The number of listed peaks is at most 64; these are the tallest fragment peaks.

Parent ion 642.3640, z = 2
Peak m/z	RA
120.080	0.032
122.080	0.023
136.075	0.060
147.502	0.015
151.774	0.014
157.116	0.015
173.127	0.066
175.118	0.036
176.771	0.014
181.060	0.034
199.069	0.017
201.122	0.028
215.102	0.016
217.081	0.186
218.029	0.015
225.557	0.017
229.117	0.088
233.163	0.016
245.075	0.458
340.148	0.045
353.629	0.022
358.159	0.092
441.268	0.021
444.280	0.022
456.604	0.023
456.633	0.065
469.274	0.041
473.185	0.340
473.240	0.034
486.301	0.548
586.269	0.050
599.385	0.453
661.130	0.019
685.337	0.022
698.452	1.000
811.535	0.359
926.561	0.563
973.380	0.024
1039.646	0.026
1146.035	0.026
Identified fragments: 175.118: y1 +R; 486.301: y4 +PTI; 599.385: y5 +I; 698.452: y6 +V; 811.535: y7 +I; 926.561: y8 +D; 1039.646: y9 +L; 245.075: b2 +DE; 358.159: b3 +L; 473.185: b4 +D; 586.269: b5 +I; 685.337: b6 +V; 469.274: y4-17; 340.148: b3-18; 217.081: a2; 201.122: LD-28 internal; 229.117: LD internal; 441.268: LDIV internal
Peptide candidates:
#1 DELDIVIPTIR (firm, 99%)
Modified residues: none
Formula: C57H98N14O19
Intensity explained: 88%
Cleavages seen: 7 of 10
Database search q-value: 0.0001
Order not fixed by the main ion series: D1-E2, P8-I10

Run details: The sample material stems from Arabidopsis thaliana. Co-immunoprecipitation with anti-YFP beads coupled to shotgun proteomics was used to identify proteins bound to the plastid protein MKIP1 in Arabidopsis lines expressing MKIP1-YFP, with untransformed wild-type (Col-0) plants as controls. Three independent experiments with multiple replicate plants were analysed separately. Sample conditions: strain: Col-0; extract: anti-YFP co-immunoprecipitate. Proteolysis: trypsin. Measured on Q Exactive. Processing: isotope clusters collapsed and converted to charge 1; other peaks left as measured.